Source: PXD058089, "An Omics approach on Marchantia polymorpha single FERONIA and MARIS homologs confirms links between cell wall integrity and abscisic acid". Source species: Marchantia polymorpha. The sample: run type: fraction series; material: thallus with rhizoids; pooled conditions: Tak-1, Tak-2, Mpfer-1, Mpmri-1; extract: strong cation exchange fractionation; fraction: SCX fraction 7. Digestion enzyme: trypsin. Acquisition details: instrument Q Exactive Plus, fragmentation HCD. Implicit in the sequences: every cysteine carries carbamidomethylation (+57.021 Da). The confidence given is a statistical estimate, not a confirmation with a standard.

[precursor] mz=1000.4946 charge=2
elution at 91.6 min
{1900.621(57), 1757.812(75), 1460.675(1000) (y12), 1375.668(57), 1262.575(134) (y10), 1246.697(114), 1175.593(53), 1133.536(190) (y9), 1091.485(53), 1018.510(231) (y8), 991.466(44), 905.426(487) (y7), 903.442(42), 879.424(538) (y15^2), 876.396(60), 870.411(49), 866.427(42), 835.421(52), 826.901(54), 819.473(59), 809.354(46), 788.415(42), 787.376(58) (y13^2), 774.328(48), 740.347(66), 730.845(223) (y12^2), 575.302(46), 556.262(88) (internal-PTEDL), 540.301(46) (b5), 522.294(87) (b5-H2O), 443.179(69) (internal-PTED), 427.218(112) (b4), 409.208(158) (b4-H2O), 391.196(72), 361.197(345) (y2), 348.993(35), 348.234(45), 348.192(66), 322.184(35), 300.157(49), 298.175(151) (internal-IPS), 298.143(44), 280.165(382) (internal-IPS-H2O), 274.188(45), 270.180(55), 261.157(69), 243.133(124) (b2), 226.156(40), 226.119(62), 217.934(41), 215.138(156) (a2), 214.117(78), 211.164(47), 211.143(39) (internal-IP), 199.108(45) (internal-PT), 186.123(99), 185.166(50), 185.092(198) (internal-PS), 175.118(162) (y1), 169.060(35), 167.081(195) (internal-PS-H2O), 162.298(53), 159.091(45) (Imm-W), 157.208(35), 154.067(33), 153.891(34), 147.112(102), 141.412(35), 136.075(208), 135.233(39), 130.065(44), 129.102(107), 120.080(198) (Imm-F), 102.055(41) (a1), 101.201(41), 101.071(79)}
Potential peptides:
1. EIPSLPTEDLPANFDWR 99%
PTMs: none
Theoretical neutral mass: 1998.9687 Da
Precursor mass error: +3.0 ppm
From protein: Uncharacterized protein (AXG93_1593s1690, A0A176WM34)
Protein positions: 149-165
Neutral mass: 1998.975 Da